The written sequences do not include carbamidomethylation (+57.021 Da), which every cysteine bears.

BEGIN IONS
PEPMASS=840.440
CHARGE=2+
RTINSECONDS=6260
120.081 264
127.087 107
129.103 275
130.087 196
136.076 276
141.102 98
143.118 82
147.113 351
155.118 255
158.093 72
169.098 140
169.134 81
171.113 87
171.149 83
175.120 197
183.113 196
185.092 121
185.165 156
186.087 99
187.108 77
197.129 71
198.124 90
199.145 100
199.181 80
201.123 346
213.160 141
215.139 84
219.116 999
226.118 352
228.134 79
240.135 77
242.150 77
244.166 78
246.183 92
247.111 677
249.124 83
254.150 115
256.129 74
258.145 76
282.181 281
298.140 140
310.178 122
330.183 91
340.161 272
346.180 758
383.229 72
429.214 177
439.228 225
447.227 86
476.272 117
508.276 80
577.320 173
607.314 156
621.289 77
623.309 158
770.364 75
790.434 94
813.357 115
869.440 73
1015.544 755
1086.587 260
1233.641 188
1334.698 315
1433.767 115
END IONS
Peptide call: M(+15.99)VVTFAPQNVTTEVK (prob. 99%)
Modifications: oxidation on M1 | Share of listed intensity explained: 70% | Bonds covered: 10 of 14 | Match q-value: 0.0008 | Peptide ends: one end was not made by the enzyme | Order not shown by the fragments: M1-V2, P7-Q8, N9-V10, T12-E13
What each peak is: 147.113: y1; 246.183: y2; 476.272: y4; 577.320: y5; 790.434: y7; 1015.544: y9; 508.276: y9^2; 1086.587: y10; 1233.641: y11; 1334.698: y12; 1433.767: y13; 247.111: b2; 346.180: b3; 447.227: b4; 129.103: y1-18; 130.087: y1-17; 183.113: b2-64; 282.181: b3-64; 383.229: b4-64; 429.214: b4-18; 219.116: a2; 141.102: internal AP-28; 169.098: internal AP; 171.149: internal VV-28; 198.124: internal PQ-28; 199.145: internal VV; 201.123: internal VT; 226.118: internal PQ; 249.124: internal TF; 340.161: internal PQN; 439.228: internal PQNV; 120.081: imm(F)

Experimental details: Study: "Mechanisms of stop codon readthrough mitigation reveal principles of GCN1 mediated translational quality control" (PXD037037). Species in the dataset: Caenorhabditis elegans and Homo sapiens. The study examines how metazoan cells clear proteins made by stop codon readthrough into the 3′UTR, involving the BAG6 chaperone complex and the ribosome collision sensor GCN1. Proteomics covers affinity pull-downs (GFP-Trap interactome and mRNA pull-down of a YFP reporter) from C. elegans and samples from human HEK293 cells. Digestion was done with trypsin. Fragmentation by HCD; spectra measured on Q Exactive HF.